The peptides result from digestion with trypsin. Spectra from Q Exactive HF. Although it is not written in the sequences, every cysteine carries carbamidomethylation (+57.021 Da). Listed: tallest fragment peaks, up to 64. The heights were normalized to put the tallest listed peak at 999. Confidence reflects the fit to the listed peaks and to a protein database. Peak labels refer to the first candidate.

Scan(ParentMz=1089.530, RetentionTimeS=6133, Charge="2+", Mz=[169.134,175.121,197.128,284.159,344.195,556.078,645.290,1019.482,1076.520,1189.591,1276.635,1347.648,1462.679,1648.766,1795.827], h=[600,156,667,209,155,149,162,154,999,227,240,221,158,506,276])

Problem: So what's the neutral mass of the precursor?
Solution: Neutral mass: 2177.045 Da; formula: (m/z − 1.00728) × 2.

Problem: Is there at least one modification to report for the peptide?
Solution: None to report.

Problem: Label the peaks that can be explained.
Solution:
175.121  y1 +R
1019.482  y8
1076.520  y9 +G
1189.591  y10 +I
1276.635  y11 +S
1347.648  y12 +A
1462.679  y13 +D
1648.766  y15 +GE
1795.827  y16 +F
284.159  b3 +SVP
169.134  VP-CO internal
197.128  VP internal
344.195  PVF internal
645.290  PVFGED internal

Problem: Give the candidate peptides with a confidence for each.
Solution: SVPVFGEDASIGFYNTFTAR (prob. 99%)

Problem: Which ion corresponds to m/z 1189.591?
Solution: The ion y10 gives the peak at m/z 1189.591; it corresponds to the last 10 residues (IGFYNTFTAR), charge 1+.